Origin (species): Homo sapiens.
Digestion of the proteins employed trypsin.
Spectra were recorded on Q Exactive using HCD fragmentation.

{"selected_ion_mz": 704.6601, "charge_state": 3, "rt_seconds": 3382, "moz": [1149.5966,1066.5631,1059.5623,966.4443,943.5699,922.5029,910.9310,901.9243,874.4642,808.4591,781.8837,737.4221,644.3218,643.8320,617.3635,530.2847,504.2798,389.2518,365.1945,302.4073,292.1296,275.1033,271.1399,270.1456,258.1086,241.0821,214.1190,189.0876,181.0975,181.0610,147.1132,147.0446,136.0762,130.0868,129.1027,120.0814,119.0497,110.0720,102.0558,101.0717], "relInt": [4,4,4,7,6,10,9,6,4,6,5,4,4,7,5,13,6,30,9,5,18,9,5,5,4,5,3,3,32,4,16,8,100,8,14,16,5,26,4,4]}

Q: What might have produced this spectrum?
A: YQEEFEHFQQELDK(+114.04)K, probability 99%

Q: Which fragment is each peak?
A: 101.0717 imm Q, 102.0558 imm E, 110.0720 imm H, 120.0814 imm F, 129.1027 y1-H2O, 130.0868 y1-NH3, 136.0762 imm Y, 147.1132 y1, 258.1086 internal QE, 275.1033 b2-NH3, 292.1296 b2, 365.1945 y5-NH3++, 389.2518 y2, 504.2798 y3, 617.3635 y4, 643.8320 y9++, 781.8837 y11++, 874.4642 y6, 901.9243 y13-H2O++, 910.9310 y13++, 966.4443 y14-NH3++, 1149.5966 y8
Looks chimeric with: YSVHNAGISFSVK (2+, m/z 704.87): 737.4221 y7, 808.4591 y8, 922.5029 y9, 1059.5623 y10